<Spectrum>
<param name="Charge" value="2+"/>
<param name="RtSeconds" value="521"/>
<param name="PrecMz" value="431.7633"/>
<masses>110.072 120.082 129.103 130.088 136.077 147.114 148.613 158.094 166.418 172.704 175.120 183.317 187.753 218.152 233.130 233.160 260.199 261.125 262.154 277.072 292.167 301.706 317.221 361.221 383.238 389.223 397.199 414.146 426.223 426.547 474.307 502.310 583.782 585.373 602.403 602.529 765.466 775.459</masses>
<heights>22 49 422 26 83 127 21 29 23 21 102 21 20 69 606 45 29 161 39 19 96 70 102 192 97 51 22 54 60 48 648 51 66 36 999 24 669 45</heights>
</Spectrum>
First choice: PYKLVSR [secure]
Chemical formula: C40H67N11O10
Calculated monoisotopic mass: 861.5072 Da
Intensity explained: 75%
Cleavages seen: 6 of 6
Protein: 3-deoxy-8-phosphooctulonate synthase/3-deoxy-7-phosphoheptulonate synthase (DEACI_2591, A0A8S0WZM3)
Protein positions: 68-74
Organism: Acididesulfobacillus acetoxydans
Explained peaks: 175.120 -> y1+ +R | 262.154 -> y2+ +S | 361.221 -> y3+ +V | 474.307 -> y4+ +L | 602.403 -> y5+ +K | 301.706 -> y5++ | 765.466 -> y6+ +Y | 383.238 -> y6++ | 261.125 -> b2+ +PY | 389.223 -> b3+ +K | 502.310 -> b4+ +L | 158.094 -> y1-NH3+ | 585.373 -> y5-NH3+ | 233.130 -> a2+ | 292.167 -> int YK | 136.077 -> immonium Y

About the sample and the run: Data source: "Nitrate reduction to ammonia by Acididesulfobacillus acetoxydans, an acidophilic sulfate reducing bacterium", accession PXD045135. This one is from Acididesulfobacillus acetoxydans. Conditions of this sample: strain: DSM 29876; material: cells; medium: anoxic basal medium with glycerol and yeast extract; time: mid-exponential phase; treatment: sulfate as electron acceptor (20 mM sulfate). Cleavage enzyme: trypsin. The instrument in this experiment was Orbitrap Exploris 480; ions were fragmented by HCD.